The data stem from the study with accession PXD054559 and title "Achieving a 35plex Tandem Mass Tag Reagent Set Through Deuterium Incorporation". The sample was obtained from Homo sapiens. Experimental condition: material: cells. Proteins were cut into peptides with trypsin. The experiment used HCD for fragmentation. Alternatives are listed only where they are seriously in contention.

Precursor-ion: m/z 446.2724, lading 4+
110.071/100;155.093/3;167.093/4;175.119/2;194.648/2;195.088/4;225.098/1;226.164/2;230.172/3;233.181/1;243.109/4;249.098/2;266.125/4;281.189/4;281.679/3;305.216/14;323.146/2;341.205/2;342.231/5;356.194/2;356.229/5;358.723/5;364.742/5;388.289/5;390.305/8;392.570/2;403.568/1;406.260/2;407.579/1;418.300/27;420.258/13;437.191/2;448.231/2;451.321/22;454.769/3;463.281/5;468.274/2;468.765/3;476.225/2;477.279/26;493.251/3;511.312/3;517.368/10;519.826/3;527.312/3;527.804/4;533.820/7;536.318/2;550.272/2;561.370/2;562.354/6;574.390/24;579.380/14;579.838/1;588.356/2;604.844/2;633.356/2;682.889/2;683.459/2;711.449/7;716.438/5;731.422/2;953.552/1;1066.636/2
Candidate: (tmtpro)-LVGHQNLHQK(tmtpro) [0.99]
Modified residues: a TMTpro tag on the N-terminus and a TMTpro tag on K10 | Chemical formula: C67[13C]14H134N20[15N]4O20 | Theoretical neutral mass: 1781.0557 Da | Precursor error: +2.7 ppm | Explained intensity: 83% | Organism: Homo sapiens
Fragment annotation:
110.071/100 [H immonium];155.093/3 [none];167.093/4 [internal GH-CO];175.119/2 [none];194.648/2 [none];195.088/4 [internal GH];225.098/1 [none];226.164/2 [y1^2];230.172/3 [none];233.181/1 [none];243.109/4 [internal QN];249.098/2 [none];266.125/4 [internal HQ];281.189/4 [none];281.679/3 [y2-NH3^2];305.216/14 [cleaved tag];323.146/2 [internal GHQ];341.205/2 [none];342.231/5 [none];356.194/2 [internal QNL];356.229/5 [b4^2];358.723/5 [y3^2];364.742/5 [none];388.289/5 [none];390.305/8 [a1];392.570/2 [none];403.568/1 [y7^3];406.260/2 [none];407.579/1 [none];418.300/27 [b1];420.258/13 [b5^2];437.191/2 [internal GHQN];448.231/2 [none];451.321/22 [y1];454.769/3 [none];463.281/5 [none];468.274/2 [b6-H2O^2];468.765/3 [b6-NH3^2];476.225/2 [none];477.279/26 [b6^2];493.251/3 [internal HQNL];511.312/3 [none];517.368/10 [b2];519.826/3 [none];527.312/3 [none];527.804/4 [y6-NH3^2];533.820/7 [b7^2];536.318/2 [y6^2];550.272/2 [none];561.370/2 [y2-H2O];562.354/6 [y2-NH3];574.390/24 [b3];579.380/14 [y2];579.838/1 [none];588.356/2 [none];604.844/2 [y7^2];633.356/2 [y8^2];682.889/2 [y9^2];683.459/2 [none];711.449/7 [b4];716.438/5 [y3];731.422/2 [none];953.552/1 [b6];1066.636/2 [b7]